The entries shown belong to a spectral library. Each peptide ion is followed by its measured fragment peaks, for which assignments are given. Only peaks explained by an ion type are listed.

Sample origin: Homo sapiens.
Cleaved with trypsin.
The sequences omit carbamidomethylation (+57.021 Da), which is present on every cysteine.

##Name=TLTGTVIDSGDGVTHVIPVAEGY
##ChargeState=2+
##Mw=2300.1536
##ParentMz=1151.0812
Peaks
239.103[4] = y(2),373.205[3] = b(4),439.181[10] = y(4),454.228[2] = int PVAEG,456.240[4] = b(5)-H2O,
555.311[6] = b(6)-H2O,573.324[13] = b(6),635.302[100] = y(6),686.406[11] = b(7),748.387[3] = y(7),
833.935[3] = b(17)(2+),931.996[4] = b(19)(2+),993.502[3] = y(20)(2+),994.007[4] = y(20)(2+) 13C,1032.036[9] = b(21)(2+),
1060.551[5] = b(22)(2+),1142.085[5] = p-H2O(2+),1142.589[9] = p-H2O(2+) 13C,1241.659[4] = y(12),1413.702[4] = y(14),
1666.867[16] = b(17)
Reliability: secure

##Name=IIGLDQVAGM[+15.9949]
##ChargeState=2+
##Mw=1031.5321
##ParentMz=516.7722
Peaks
223.074[47] = y(2),284.199[28] = b(3),294.108[100] = y(3),512.299[46] = b(5),721.417[29] = b(7)-H2O,
739.434[67] = b(7),806.373[48] = y(8),810.477[25] = b(8)
Reliability: secure